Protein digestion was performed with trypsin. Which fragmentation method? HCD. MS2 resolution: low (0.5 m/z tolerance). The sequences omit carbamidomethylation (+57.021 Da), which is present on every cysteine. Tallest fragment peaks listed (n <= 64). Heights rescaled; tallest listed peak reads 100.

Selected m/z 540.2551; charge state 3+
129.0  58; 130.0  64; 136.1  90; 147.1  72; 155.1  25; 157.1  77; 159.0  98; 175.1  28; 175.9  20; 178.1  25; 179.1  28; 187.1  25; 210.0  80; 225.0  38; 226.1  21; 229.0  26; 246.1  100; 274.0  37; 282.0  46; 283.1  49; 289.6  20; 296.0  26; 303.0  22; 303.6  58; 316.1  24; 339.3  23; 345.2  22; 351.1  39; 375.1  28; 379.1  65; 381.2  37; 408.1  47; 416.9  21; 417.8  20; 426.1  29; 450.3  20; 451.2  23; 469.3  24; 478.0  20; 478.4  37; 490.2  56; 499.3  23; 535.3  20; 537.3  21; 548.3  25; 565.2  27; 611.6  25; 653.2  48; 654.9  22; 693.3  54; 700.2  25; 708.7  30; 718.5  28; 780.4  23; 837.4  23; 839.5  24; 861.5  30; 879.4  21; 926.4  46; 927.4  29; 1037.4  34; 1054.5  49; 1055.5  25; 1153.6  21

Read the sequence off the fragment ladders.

The neutral mass calculated from the precursor m/z 540.2551 and charge 3+ is 1617.743 Da.

Reading the y ions from the C-terminus, with water plus a proton (19.018) as the start:
y1 147.1: +128.1 = K/Q
y2 246.1: +99.0 = V
y3 375.1: +129.0 = E
y4 490.2: +115.1 = D
y5 653.2: +163.0 = Y
y6 839.5: +186.3 = W
y7 926.4: +86.9 = S
y8 1054.5: +128.1 = K/Q
y9 1153.6: +99.1 = V
Step from the last y ion to MH+: 465.2 = a gap (residues unknown)

b ladder (N-terminus first), start = proton (1.007):
b 693.3: +692.3 = a gap (residues unknown)
b 780.4: +87.1 = S

Partial sequence: <465.2>V(K/Q)SWYDEV(K/Q).

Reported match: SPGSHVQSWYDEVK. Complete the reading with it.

Gap 465.2 -> SPGSH (465.197)
Its calculated mass is 1617.742 Da, and the precursor gives 1617.743.

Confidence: 99%
Peak assignments: y1-H2O at 129.0, imm Y at 136.1, y1 at 147.1, a2 at 157.1, imm W at 159.0, y2 at 246.1, b6++ at 283.1, y3 at 375.1, y4 at 490.2, b6 or b10++ at 565.2, y5 at 653.2, b7 at 693.3, b8 at 780.4, y6 at 839.5, y7 at 926.4, y7 isotope at 927.4, y8 at 1054.5, y8 isotope at 1055.5, y9 at 1153.6